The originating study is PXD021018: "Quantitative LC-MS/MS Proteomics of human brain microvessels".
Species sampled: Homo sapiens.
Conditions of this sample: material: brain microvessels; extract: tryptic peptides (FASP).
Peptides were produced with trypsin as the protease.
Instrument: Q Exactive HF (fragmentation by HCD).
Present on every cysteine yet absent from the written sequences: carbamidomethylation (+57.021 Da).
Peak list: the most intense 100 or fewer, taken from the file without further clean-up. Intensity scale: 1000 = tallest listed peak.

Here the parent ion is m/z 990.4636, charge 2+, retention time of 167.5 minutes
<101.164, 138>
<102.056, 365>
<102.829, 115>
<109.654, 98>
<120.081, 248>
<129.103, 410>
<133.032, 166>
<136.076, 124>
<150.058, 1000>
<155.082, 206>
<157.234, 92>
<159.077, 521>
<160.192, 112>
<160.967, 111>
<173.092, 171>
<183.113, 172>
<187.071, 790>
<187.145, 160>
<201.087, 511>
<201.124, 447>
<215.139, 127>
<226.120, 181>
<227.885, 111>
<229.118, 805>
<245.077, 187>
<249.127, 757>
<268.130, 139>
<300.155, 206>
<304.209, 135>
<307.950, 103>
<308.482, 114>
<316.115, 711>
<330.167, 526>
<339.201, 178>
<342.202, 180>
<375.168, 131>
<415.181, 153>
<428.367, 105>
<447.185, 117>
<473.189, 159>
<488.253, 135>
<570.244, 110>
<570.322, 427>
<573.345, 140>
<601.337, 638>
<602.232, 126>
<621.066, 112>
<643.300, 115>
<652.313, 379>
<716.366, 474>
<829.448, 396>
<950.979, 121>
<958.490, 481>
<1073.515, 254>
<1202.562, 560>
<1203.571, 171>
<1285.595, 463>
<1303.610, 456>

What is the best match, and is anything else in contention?
KMDLIDLEDETIDAEVM [99%]

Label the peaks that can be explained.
[(102.06, "imm. E"), (150.06, "y1"), (249.13, "y2"), (300.16, "internal IDA"), (316.12, "internal DAE"), (330.17, "internal TID"), (342.20, "internal DLI"), (375.17, "b3"), (415.18, "internal DAEV"), (473.19, "internal DLED"), (488.25, "b4"), (573.35, "a5"), (601.34, "b5"), (643.30, "b11-H2O++"), (652.31, "b11++"), (716.37, "b6"), (829.45, "b7"), (958.49, "b8"), (1073.52, "b9"), (1202.56, "b10"), (1203.57, "b10 isotope"), (1285.60, "b11-H2O"), (1303.61, "b11")]

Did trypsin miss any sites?
It contains 1, located after K1.

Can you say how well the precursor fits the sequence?
The computed m/z is 990.4630; the error is therefore +0.6 ppm.